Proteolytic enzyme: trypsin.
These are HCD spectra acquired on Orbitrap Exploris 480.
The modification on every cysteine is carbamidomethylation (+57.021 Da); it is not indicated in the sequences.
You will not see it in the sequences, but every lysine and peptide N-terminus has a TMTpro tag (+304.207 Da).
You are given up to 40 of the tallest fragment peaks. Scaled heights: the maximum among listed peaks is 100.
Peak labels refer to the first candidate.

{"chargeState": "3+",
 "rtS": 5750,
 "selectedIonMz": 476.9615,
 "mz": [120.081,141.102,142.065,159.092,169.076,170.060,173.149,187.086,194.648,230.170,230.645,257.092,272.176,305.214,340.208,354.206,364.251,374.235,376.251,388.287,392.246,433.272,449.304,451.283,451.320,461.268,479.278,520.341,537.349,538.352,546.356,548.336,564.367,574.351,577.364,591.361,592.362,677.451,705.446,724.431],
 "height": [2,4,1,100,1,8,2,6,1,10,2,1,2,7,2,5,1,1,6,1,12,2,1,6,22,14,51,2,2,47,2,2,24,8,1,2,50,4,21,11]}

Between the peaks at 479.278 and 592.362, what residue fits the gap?
Between the peaks lies a gap of 113.084, matching leucine or isoleucine (L/I), for which the residue mass is 113.084.

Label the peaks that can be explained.
159.092 (imm(W)), 305.214 (intact tag), 354.206 (y3-NH3^2), 364.251 (a1), 392.246 (b1), 451.283 (a2), 451.320 (y1), 461.268 (b2-H2O), 479.278 (b2), 520.341 (y2-H2O), 538.352 (y2), 564.367 (a3), 574.351 (b3-H2O), 592.362 (b3), 677.451 (a4), 705.446 (b4), 724.431 (y3)

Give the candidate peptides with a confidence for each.
SSILWSK (prob. 99%)